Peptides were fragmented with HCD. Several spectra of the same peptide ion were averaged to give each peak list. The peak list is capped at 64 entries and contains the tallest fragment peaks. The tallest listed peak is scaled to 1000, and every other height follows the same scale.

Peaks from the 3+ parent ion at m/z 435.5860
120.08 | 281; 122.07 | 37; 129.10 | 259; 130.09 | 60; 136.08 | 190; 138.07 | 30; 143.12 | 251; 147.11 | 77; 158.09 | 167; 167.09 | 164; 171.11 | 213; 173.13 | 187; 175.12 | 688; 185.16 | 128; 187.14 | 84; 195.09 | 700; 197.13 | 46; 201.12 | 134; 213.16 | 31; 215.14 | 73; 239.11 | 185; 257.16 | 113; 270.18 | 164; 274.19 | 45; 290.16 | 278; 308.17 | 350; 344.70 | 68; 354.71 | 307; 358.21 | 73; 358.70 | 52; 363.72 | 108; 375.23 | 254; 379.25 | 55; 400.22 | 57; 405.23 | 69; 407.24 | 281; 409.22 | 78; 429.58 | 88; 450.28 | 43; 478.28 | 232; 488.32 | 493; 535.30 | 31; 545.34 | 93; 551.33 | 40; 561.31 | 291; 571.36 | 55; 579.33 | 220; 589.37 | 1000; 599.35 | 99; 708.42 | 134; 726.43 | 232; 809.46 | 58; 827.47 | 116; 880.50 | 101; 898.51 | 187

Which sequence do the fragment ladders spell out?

With m/z 435.5860 and charge 3+, the precursor has a neutral mass of 1303.736 Da.

For the y series, read from the C-terminus and start from water plus a proton (19.018):
y1 175.12: +156.10 = R
y2 274.19: +99.07 = V
y3 375.23: +101.04 = T
y4 488.32: +113.09 = L/I
y5 589.37: +101.05 = T
y6 726.43: +137.06 = H
y7 827.47: +101.04 = T
y8 898.51: +71.04 = A
From the last y ion to the intact peptide (MH+): 406.23 = a gap, not read here

Here is the b series, read from the N-terminus and starting from a proton (1.007):
b2 195.09: +194.08 = a gap that may be G + H (this step gives no order)
b3 308.17: +113.08 = L/I
b4 407.24: +99.07 = V
b5 478.28: +71.04 = A
b6 579.33: +101.05 = T

Combined: [194.08]LVATHTLTVR. These steps give only the mass of each gap. L stands for leucine or isoleucine, which have the same mass.

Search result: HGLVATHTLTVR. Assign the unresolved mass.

HG accounts for the 194.08 gap (calc. 194.080).
Calculated mass 1303.736 Da; observed 1303.736 Da.

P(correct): 0.99
Annotation:
m/z 143.12: GL-CO internal
m/z 158.09: y1-NH3
m/z 167.09: a2
m/z 171.11: GL internal
m/z 173.13: TV-CO internal
m/z 175.12: y1
m/z 185.16: LV-CO internal
m/z 187.14: TL-CO internal
m/z 195.09: b2
m/z 197.13: TL-H2O internal
m/z 201.12: TV internal
m/z 213.16: LV internal
m/z 215.14: TL internal
m/z 239.11: TH internal
m/z 257.16: y2-NH3
m/z 270.18: GLV internal
m/z 274.19: y2
m/z 308.17: b3
m/z 354.71: y6-H2O^2
m/z 358.21: y3-NH3
m/z 358.70: b7^2
m/z 363.72: y6^2
m/z 375.23: y3
m/z 379.25: a4
m/z 400.22: b8-H2O^2
m/z 405.23: y7-H2O^2
m/z 407.24: b4
m/z 409.22: b8^2
m/z 429.58: parent-H2O^3
m/z 450.28: a5
m/z 478.28: b5
m/z 488.32: y4
m/z 551.33: a6
m/z 561.31: b6-H2O
m/z 571.36: y5-H2O
m/z 579.33: b6
m/z 589.37: y5
m/z 708.42: y6-H2O
m/z 726.43: y6
m/z 809.46: y7-H2O
m/z 827.47: y7
m/z 880.50: y8-H2O
m/z 898.51: y8